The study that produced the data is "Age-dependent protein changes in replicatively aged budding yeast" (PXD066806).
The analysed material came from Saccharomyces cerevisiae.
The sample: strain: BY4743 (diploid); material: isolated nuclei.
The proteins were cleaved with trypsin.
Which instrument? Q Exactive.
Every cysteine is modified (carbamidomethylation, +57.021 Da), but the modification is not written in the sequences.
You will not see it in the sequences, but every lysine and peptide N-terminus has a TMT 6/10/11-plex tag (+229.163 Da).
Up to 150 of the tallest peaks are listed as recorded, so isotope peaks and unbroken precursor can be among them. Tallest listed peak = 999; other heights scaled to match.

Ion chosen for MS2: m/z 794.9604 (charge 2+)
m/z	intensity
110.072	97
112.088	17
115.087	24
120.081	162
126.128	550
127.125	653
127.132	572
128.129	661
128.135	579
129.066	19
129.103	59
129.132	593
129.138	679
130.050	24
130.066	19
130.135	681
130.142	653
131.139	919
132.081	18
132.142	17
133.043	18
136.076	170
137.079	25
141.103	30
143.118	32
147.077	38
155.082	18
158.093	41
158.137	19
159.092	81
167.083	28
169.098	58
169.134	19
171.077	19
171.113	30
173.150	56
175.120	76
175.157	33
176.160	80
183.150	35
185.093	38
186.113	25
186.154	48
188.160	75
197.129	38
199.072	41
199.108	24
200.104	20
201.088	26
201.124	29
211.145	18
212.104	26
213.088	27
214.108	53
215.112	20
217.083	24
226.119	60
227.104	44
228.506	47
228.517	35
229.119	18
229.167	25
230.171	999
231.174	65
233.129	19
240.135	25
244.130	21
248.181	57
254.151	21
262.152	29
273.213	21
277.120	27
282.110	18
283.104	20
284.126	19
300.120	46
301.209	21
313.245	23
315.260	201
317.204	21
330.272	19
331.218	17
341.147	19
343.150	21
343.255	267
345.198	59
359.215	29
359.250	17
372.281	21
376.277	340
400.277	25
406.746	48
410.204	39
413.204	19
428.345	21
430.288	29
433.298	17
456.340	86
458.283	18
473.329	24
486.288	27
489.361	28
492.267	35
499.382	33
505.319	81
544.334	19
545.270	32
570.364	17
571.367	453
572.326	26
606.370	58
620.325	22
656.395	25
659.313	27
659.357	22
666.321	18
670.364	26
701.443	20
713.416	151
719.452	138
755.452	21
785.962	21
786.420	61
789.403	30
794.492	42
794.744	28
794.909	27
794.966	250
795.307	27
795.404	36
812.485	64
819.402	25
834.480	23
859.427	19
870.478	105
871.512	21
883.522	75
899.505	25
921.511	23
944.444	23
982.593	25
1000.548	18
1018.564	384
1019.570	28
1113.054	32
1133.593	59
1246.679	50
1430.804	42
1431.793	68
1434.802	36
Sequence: IIDPSDLTEK
Assignment confidence: 0.99
PTMs: only the fixed ones | Elemental formula: C65[13C]8H123N13[15N]2O23 | Theoretical neutral mass: 1587.9125 Da | Precursor error: -4.0 ppm | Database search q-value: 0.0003 | Source protein: Guanine nucleotide-exchange factor SEC12 (SEC12, P11655) | Location: 158-167 | Protein's organism: Saccharomyces cerevisiae | Measured neutral mass: 1587.906 Da | Order not fixed by the main ion series: none
Marked peaks:
  126.13 reporter
  127.13 reporter
  127.13 reporter
  128.13 reporter
  128.14 reporter
  129.13 reporter
  129.14 reporter
  130.14 reporter
  130.14 reporter
  131.14 reporter
  132.14 reporter isotope
  230.17 tag ion
  231.17 tag ion isotope
  282.11 DPS-H2O internal
  300.12 DPS internal
  315.26 a(1)
  343.26 b(1)
  359.25 y(1)-NH3
  376.28 y(1)
  413.20 IDPS internal
  428.35 a(2)
  456.34 b(2)
  505.32 y(2)
  571.37 b(3)
  606.37 y(3)
  701.44 y(4)-H2O
  719.45 y(4)
  755.45 b(5)
  785.96 precursor-H2O++
  794.97 precursor++
  834.48 y(5)
  870.48 b(6)
  921.51 y(6)
  1000.55 y(7)-H2O
  1018.56 y(7)
  1019.57 y(7) isotope
  1133.59 y(8)
  1246.68 y(9)